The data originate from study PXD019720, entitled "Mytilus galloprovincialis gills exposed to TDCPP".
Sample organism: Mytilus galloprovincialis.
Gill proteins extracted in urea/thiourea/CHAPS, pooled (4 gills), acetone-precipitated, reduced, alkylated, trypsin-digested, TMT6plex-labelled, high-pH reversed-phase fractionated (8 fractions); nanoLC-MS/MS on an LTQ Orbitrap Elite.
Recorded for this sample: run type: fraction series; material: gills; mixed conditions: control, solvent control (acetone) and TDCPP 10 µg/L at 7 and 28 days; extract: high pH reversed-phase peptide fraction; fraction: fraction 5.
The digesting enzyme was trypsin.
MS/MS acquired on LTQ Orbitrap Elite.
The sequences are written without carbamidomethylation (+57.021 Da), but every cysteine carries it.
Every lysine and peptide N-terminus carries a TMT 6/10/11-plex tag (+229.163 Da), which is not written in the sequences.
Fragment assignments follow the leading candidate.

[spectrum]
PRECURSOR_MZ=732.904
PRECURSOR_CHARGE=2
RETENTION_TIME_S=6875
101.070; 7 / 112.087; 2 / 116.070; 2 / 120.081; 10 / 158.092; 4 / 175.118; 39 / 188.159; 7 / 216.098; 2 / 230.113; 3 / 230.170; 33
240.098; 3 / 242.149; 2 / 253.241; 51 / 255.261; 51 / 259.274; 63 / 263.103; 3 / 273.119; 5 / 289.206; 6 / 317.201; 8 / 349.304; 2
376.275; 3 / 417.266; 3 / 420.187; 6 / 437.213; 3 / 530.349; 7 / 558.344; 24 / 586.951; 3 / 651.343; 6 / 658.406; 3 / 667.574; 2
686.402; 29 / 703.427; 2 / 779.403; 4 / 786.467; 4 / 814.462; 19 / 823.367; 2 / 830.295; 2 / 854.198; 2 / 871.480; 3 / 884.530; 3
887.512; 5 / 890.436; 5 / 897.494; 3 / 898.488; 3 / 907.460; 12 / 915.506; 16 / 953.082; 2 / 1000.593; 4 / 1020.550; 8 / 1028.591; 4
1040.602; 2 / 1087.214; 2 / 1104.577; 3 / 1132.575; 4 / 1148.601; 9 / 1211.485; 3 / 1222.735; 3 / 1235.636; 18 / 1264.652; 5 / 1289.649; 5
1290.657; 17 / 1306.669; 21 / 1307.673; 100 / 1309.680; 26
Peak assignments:
- 175.118: y1 +R
- 437.213: y3 +FD
- 651.343: y5 +TL
- 779.403: y6 +Q
- 907.460: y7 +Q
- 1020.550: y8 +L
- 1148.601: y9 +Q
- 317.201: b1 +S
- 558.344: b3 +QL
- 686.402: b4 +Q
- 814.462: b5 +Q
- 915.506: b6 +T
- 1028.591: b7 +L
- 158.092: y1-NH3
- 273.119: y2-NH3
- 420.187: y3-NH3
- 890.436: y7-NH3
- 897.494: b6-H2O
- 898.488: b6-NH3
- 289.206: a1
- 417.266: a2
- 530.349: a3
- 658.406: a4
- 786.467: a5
- 887.512: a6
- 1000.593: a7
- 101.070: Imm-Q
- 112.087: Imm-R-NH3
- 120.081: Imm-F
- 230.170: tag ion
Best match: SQLQQTLFDR - 99%
Modifications: only the fixed ones | Elemental formula: C61[13C]4H106N17[15N]O20 | Calculated monoisotopic mass: 1463.7935 Da | Explained intensity: 41% | Backbone bonds with an ion: 8 of 9 | Residues the ladder does not order: F8-D9